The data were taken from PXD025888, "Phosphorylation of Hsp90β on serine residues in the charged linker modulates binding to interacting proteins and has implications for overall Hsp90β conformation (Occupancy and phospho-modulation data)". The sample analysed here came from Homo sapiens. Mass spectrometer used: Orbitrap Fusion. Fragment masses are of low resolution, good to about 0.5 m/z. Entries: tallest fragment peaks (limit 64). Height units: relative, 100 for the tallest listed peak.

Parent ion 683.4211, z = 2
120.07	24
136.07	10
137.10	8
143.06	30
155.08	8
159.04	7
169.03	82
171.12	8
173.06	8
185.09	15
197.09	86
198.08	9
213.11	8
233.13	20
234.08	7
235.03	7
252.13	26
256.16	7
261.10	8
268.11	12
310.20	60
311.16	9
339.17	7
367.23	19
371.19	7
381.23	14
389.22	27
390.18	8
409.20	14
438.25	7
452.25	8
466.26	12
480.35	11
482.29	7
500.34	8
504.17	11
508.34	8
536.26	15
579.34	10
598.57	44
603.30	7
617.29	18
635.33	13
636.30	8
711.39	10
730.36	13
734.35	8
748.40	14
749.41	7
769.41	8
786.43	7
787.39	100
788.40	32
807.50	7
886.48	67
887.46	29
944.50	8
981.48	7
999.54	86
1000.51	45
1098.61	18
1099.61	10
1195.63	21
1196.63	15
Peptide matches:
* GIPVLVGLLDHPK[+8.0142] - secure, 99%
Modified residues: a heavy SILAC label on K13 | Molecular formula: C58[13C]6H108N14[15N]2O16 | Protein: Catenin delta-1 (CTNND1, O60716) | Protein's organism: Homo sapiens | Precursor neutral mass: 1364.828 Da | Order not shown by the fragments: G1-I2
Peak labels: 143.06 -> a2, 155.08 -> y1, 171.12 -> b2, 252.13 -> y2, 268.11 -> b3, 339.17 -> a4, 367.23 -> b4, 371.19 -> y3-H2O, 389.22 -> y3, 390.18 -> y3 13C, 452.25 -> a5, 480.35 -> b5, 500.34 -> y9^2, 504.17 -> y4, 579.34 -> b6, 598.57 -> y11^2, 617.29 -> y5, 730.36 -> y6, 749.41 -> b8, 769.41 -> y7-H2O, 787.39 -> y7, 788.40 -> y7 13C, 886.48 -> y8, 887.46 -> y8 13C, 981.48 -> y9-H2O, 999.54 -> y9, 1000.51 -> y9 13C, 1098.61 -> y10, 1099.61 -> y10 13C, 1195.63 -> y11, 1196.63 -> y11 13C